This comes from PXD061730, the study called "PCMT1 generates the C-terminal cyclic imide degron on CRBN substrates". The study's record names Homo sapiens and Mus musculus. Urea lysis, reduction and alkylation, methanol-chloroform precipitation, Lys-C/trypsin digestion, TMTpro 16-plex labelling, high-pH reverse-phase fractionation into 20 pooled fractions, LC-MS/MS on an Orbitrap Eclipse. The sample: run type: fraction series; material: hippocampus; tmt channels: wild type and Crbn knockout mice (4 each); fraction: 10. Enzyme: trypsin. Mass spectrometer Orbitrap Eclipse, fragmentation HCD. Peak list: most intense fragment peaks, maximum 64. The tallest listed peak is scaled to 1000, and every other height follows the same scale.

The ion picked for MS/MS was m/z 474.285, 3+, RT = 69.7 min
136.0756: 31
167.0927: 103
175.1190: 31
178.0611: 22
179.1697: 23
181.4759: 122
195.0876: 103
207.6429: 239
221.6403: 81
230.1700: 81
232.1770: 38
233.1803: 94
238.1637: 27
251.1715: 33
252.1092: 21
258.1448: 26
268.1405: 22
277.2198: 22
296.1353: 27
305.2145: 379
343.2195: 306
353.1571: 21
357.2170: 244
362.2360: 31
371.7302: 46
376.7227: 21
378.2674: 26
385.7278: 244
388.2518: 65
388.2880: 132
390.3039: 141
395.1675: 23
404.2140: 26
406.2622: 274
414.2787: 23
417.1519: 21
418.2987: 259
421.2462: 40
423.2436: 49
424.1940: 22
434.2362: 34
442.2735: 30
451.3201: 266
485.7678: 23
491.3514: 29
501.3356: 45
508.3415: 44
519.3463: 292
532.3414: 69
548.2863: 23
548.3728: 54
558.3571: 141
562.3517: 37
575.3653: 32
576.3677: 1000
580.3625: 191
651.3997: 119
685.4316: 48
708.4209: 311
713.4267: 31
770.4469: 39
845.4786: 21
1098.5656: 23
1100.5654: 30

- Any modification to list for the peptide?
  Reportable modification: yes; a TMTpro tag on the N-terminus and a TMTpro tag on K8.

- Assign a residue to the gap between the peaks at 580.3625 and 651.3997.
  The spacing of 71.0372 matches alanine (A), whose residue mass is 71.0371.

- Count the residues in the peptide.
  A total of 8 residues.

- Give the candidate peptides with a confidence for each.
  [TMTpro]-LTGHGAEK[TMTpro]
Match confidence: very high, 99%
Also possible: n/a

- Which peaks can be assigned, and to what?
  internal GH-CO 167.0927
internal GH 195.0876
internal GHG 252.1092
internal TGH 296.1353
whole tag 305.2145
internal TGHG 353.1571
b4++ 357.2170
b5-H2O++ 376.7227
b5++ 385.7278
a1 390.3039
internal HGAE 395.1675
b1 418.2987
b6++ 421.2462
y5++ 423.2436
y1 451.3201
b7++ 485.7678
a2 491.3514
b2-H2O 501.3356
b2 519.3463
a3 548.3728
b3-H2O 558.3571
y2-H2O 562.3517
b3 576.3677
y2 580.3625
y3 651.3997
a4 685.4316
y4 708.4209
b4 713.4267
b5 770.4469
y5 845.4786

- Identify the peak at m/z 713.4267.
  At m/z 713.4267: b4, corresponding to the first 4 residues (LTGH), charge 1+.

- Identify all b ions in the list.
  b1, b2, b3, b4, b5, b6 and b7.

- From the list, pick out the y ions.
  y1, y2, y3, y4 and y5.

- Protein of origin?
  Isoaspartyl peptidase/L-asparaginase (Asrgl1, Q8C0M9, Mus musculus), residues 134 to 141.